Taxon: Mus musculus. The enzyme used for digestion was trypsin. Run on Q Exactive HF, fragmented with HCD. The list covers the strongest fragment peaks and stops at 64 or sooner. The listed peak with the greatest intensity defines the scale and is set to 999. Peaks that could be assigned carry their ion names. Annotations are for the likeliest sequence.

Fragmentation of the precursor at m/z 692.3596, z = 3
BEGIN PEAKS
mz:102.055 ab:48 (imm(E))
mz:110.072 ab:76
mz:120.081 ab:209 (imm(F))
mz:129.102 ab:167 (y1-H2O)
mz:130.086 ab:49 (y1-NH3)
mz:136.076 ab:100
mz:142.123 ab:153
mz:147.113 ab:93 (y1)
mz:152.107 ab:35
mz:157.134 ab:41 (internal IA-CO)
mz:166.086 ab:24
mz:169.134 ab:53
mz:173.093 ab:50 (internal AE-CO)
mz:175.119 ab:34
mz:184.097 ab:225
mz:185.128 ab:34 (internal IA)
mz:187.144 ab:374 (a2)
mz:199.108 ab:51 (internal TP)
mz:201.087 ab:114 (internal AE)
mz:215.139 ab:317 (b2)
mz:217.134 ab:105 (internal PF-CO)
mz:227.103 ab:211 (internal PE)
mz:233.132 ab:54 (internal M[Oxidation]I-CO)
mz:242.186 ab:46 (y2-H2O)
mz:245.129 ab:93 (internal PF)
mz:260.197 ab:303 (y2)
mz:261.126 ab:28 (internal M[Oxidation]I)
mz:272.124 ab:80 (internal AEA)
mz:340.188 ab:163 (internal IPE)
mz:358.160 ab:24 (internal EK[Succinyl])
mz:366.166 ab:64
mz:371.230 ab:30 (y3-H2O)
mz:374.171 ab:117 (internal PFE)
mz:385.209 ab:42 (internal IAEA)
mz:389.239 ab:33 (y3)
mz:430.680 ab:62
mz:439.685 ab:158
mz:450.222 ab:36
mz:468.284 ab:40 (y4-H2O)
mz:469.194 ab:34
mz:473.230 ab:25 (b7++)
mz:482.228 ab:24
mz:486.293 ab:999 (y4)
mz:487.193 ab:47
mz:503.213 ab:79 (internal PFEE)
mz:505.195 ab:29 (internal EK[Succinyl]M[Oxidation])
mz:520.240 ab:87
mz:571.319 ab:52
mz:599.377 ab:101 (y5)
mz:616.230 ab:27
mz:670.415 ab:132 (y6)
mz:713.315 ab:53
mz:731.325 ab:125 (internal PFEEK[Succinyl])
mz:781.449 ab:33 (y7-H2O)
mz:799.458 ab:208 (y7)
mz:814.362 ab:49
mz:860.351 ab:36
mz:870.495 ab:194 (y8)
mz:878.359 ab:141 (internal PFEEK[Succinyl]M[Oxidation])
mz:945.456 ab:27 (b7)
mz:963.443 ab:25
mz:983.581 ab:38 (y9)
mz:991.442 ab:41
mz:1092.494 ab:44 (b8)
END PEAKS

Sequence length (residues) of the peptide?
17 amino acid residues.

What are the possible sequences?
ITPFEEK[Succinyl]M[Oxidation]IAEAIPELK (prob. 99%)